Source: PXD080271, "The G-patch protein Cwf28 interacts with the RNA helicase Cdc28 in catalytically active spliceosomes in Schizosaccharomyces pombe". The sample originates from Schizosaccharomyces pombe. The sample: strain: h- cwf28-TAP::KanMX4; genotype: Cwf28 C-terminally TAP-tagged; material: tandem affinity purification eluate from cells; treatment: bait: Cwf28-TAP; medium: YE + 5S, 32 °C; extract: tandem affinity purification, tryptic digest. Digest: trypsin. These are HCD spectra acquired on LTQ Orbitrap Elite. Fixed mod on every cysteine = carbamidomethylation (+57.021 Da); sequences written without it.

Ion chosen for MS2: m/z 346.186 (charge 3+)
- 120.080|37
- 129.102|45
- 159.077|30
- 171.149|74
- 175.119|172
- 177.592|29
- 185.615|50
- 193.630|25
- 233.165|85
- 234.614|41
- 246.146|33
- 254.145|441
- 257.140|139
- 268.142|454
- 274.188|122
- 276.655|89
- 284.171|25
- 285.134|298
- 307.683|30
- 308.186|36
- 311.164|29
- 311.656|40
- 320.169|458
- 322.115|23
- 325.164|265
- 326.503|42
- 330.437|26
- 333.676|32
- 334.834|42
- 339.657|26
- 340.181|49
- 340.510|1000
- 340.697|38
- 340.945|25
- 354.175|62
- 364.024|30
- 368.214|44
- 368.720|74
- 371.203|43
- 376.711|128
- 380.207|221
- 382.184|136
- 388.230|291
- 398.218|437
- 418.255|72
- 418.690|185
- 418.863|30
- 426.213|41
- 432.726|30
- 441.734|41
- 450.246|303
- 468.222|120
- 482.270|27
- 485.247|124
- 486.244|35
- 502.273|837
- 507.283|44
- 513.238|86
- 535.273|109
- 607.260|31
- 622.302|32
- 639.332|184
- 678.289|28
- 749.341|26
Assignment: HFIHNNVR (99%)
Chemical formula: C46H69N17O11; Theoretical neutral mass: 1035.5362 Da; Intensity explained: 73%; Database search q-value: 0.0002; Taxon: Schizosaccharomyces pombe; Neutral mass: 1035.536 Da; Residues whose order the peaks leave open: none
Ion assignments: 120.08 [immonium F]; 175.12 [y1]; 257.14 [a2]; 268.14 [b4(2+)]; 274.19 [y2]; 285.13 [b2]; 311.66 [y5-17(2+)]; 320.17 [y5(2+)]; 325.16 [b5(2+)]; 340.18 [precursor-18(3+)]; 340.51 [precursor-17(3+)]; 371.20 [y3-17]; 376.71 [y6(2+)]; 380.21 [b3-18]; 382.18 [b6(2+)]; 388.23 [y3]; 398.22 [b3]; 441.73 [y7-17(2+)]; 450.25 [y7(2+)]; 485.25 [y4-17]; 502.27 [y4]; 507.28 [a4]; 535.27 [b4]; 622.30 [y5-17]; 639.33 [y5]